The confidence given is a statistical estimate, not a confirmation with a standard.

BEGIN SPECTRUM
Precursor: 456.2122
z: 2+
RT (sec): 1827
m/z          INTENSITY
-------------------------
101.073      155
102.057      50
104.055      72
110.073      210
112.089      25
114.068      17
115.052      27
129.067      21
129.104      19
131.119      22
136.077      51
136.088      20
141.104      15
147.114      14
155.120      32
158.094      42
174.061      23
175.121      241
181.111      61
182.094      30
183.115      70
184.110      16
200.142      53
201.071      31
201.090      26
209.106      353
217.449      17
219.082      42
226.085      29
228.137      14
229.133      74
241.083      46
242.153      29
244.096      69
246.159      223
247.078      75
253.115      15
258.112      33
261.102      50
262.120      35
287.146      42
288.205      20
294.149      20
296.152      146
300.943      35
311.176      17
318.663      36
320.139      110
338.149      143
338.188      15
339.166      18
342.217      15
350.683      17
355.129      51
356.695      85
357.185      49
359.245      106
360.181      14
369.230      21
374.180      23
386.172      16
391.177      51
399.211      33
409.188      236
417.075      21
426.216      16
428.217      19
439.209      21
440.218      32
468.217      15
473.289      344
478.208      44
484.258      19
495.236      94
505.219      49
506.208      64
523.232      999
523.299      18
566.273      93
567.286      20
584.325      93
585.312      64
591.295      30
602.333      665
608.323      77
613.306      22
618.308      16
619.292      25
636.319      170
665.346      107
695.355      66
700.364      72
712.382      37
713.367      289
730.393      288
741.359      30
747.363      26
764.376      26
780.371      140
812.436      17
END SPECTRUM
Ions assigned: {"104.055": "imm. M", "112.089": "imm. R-NH3", "136.077": "imm. Y", "158.094": "y1-NH3", "175.121": "y1", "219.082": "a2", "247.078": "b2", "338.188": "y2", "566.273": "y4", "665.346": "y5", "780.371": "y6"}
Call: MDVNNYR (confidence 90%)
PTMs: none | Formula: C37H58N12O13S | Explained intensity: 11% | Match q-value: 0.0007 | Order not fixed by the main ion series: none

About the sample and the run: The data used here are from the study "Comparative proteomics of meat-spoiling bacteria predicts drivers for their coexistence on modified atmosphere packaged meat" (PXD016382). Experimental condition: material: bacterial cells; medium: meat simulation medium; time: exponential growth phase. Proteolysis: trypsin. Peptides were fragmented with HCD and the spectra were recorded on Q Exactive HF-X.